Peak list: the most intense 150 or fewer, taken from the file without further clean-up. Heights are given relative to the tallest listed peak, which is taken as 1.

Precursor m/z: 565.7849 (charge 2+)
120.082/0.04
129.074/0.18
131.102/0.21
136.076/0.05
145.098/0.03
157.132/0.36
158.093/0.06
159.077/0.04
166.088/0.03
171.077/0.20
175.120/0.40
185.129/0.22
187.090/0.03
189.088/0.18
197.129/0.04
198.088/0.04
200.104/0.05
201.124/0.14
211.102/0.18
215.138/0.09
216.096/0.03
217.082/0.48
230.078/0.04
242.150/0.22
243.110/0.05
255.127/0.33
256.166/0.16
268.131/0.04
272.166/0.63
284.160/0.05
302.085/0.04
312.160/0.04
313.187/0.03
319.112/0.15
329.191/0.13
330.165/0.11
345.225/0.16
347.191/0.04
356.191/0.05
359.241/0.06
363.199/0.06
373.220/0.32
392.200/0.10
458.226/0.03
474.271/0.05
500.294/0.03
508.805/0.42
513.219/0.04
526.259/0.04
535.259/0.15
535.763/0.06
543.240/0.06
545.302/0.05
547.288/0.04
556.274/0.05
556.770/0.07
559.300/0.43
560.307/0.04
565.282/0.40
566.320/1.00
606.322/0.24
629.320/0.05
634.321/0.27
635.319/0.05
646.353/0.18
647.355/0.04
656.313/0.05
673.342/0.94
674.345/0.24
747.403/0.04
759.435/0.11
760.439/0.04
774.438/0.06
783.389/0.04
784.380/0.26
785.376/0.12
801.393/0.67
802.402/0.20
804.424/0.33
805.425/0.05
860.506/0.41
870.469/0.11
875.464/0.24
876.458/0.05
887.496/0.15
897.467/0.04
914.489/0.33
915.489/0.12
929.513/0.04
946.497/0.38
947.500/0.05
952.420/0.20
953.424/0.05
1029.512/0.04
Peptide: TDLQNWTPR (prob. 99%)
Calculated monoisotopic mass: 1129.5516 Da | Explained intensity: 29% | Bond coverage: 7 of 8 | Taxon: Brucella abortus
Marked peaks: 158.093: y1-NH3 | 175.120: y1 | 189.088: a2 | 217.082: b2 | 312.160: b3-H2O | 330.165: b3 | 356.191: y3-NH3 | 373.220: y3 | 392.200: y6-H2O 2+ | 458.226: b4 | 559.300: y4 | 560.307: y4 isotope | 656.313: y5-NH3 | 673.342: y5 | 674.345: y5 isotope | 783.389: y6-H2O | 784.380: y6-NH3 | 897.467: y7-NH3 | 914.489: y7 | 915.489: y7 isotope | 1029.512: y8

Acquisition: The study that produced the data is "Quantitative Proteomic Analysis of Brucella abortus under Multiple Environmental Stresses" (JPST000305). The sample originates from Brucella abortus. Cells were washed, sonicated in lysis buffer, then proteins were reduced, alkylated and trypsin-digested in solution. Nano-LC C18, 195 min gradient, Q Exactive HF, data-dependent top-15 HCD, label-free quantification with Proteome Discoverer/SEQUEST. The sample: strain: 104-M; material: cells. The digesting enzyme was trypsin.